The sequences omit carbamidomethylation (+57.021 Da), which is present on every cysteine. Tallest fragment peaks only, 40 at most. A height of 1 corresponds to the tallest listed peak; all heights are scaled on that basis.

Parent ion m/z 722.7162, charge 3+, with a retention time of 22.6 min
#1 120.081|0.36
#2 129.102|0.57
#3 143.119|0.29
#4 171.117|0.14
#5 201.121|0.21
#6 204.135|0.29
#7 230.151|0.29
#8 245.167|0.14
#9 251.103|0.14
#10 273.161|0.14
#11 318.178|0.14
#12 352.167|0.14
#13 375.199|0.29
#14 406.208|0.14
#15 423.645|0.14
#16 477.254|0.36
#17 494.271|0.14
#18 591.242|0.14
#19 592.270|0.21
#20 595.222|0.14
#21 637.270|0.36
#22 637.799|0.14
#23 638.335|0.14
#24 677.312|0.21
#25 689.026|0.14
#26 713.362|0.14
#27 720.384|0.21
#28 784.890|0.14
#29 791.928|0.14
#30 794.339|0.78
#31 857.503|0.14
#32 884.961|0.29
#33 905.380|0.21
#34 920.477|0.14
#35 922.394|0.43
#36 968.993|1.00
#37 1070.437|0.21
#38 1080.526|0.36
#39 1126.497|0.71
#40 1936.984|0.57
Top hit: TKPAWFDVVGAHPPSTNLTK
P(correct): 60%
Other contenders: n/a
Peak annotations: 120.08 is imm F; 129.10 is y1-H2O; 230.15 is b2; 791.93 is y15(2+); 884.96 is y16(2+); 920.48 is y17(2+); 968.99 is y18(2+); 1936.98 is y18

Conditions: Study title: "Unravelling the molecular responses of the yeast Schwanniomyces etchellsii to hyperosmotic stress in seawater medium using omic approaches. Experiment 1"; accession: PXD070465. Experimental condition: organism: Schwanniomyces etchellsii; strain: CECT 11406; material: yeast cells. Digest: trypsin. Note that the instrument was TripleTOF 6600+.